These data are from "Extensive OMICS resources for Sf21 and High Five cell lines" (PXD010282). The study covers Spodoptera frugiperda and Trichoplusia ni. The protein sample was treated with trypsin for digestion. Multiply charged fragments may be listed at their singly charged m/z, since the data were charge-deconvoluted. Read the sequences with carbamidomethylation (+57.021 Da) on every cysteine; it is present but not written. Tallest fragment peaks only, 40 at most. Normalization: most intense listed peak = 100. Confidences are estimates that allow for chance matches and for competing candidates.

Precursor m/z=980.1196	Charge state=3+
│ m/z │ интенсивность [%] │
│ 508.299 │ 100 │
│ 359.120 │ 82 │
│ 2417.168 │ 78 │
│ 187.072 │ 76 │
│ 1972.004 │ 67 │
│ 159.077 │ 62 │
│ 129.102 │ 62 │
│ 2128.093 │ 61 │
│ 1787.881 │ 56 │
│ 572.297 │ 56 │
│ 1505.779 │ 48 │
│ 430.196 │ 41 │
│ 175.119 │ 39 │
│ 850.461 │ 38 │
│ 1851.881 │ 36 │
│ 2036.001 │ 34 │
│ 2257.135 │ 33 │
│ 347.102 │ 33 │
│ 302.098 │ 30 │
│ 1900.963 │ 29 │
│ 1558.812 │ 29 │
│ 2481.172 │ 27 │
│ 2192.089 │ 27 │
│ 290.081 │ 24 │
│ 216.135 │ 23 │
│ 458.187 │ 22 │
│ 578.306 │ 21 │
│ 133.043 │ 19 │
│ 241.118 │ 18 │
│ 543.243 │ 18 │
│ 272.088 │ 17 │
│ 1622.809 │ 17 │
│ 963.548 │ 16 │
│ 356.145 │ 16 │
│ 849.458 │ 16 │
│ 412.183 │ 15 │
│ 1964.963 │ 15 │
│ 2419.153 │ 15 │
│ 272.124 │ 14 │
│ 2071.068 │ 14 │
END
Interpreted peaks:
m/z 175.119: y1 +R
m/z 572.297: y4 +HLM(ox)
m/z 1622.809: y13
m/z 1851.881: y16 +GGD
m/z 1964.963: y17 +I
m/z 2036.001: y18 +A
m/z 2192.089: y20 +GV
m/z 2481.172: y22 +CE
m/z 187.072: b2 +DA
m/z 302.098: b3 +D
m/z 359.120: b4 +G
m/z 458.187: b5 +V
m/z 508.299: y4-CH4SO
m/z 1558.812: y13-CH4SO
m/z 1787.881: y16-CH4SO
m/z 1900.963: y17-CH4SO
m/z 1972.004: y18-CH4SO
m/z 2071.068: y19-CH4SO
m/z 2128.093: y20-CH4SO
m/z 2257.135: y21-CH4SO
m/z 2417.168: y22-CH4SO
m/z 159.077: a2
m/z 430.196: a5
m/z 272.124: internal-DGV
m/z 347.102: internal-CEG
m/z 133.043: imm(C(cam))
Best candidate: DADGVCEGVAIGGDRYPGTTFIDHLM(ox)R - high, 90%
Modified residues: oxidation on M26
Chemical formula: C124H192N36O43S2
Theoretical neutral mass: 2937.3385 Da
Precursor error: -0.5 ppm
Matched intensity: 76%
Cleavages seen: 11 of 26